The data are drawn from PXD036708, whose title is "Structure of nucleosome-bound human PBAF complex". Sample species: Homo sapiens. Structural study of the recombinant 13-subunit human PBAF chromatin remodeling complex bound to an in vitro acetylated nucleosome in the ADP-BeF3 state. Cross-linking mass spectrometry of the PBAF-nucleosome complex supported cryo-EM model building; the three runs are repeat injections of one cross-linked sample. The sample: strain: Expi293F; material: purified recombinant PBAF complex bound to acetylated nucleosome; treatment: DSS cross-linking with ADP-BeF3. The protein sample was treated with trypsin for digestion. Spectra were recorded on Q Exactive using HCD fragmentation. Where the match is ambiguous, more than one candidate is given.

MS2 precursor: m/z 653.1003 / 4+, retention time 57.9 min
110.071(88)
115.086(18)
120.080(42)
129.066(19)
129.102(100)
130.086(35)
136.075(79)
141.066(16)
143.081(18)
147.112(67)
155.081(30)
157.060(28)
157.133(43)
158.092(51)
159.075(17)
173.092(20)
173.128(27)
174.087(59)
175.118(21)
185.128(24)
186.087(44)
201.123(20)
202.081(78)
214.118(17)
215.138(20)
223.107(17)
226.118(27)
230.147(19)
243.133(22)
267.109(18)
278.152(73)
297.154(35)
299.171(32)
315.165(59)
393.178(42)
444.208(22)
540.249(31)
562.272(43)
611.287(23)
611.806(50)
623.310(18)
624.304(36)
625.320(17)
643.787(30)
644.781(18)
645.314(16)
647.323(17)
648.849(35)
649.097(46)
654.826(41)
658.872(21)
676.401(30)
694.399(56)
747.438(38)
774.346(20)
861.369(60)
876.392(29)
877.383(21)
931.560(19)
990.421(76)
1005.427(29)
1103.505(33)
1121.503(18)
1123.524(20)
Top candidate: KVEHEISEGNVATAAAAALASAATKAK (prob. 90%)
Modifications: none
Bond coverage: 8 of 26
Source protein: SWI/SNF complex subunit SMARCC1 (SMARCC1, Q92922)
Position in protein: 856-882
Organism: Homo sapiens
Observed mass: 2608.372 Da
Order taken from the database: K1-E5, I6-N10, T13-A17, A18-L19, S21-A26
Peak annotations: {"110.071": "immonium H", "129.102": "y1-18", "130.086": "y1-17", "147.112": "y1", "201.123": "y2-17", "214.118": "internal AAA", "315.165": "internal ATAA", "562.272": "b10^2", "611.806": "b11^2", "623.310": "b5", "647.323": "b12^2", "648.849": "precursor-17^4", "649.097": "precursor-17^4 isotope", "658.872": "y15^2", "676.401": "y7", "694.399": "y16^2", "747.438": "y8", "931.560": "y10", "1123.524": "b10"}